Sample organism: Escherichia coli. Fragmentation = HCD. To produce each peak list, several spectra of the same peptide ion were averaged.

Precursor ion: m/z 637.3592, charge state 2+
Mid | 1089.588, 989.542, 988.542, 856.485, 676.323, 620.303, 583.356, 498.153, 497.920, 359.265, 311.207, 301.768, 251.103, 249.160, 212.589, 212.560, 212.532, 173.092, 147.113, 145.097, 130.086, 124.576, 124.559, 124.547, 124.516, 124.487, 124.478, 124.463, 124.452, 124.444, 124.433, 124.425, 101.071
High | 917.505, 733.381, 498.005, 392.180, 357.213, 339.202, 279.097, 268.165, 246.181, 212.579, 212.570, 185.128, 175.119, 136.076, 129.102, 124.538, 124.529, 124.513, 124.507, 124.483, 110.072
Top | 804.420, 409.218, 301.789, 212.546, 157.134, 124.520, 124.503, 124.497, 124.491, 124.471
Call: ALTALASDRIDK [99%]
Modified residues: none | Monoisotopic mass: 1272.7038 Da | Backbone bonds with an ion: 6 of 11 | Protein's organism: Escherichia coli | Order not fixed by the main ion series: A1-L2, S7-D11
Explained peaks: {"129.102": "y1-H2O", "130.086": "y1-NH3", "147.113": "y1", "157.134": "a2", "185.128": "b2", "268.165": "b3-H2O", "339.202": "b4-H2O", "357.213": "b4", "733.381": "y6", "804.420": "y7", "917.505": "y8", "988.542": "y9", "989.542": "y9 isotope", "1089.588": "y10"}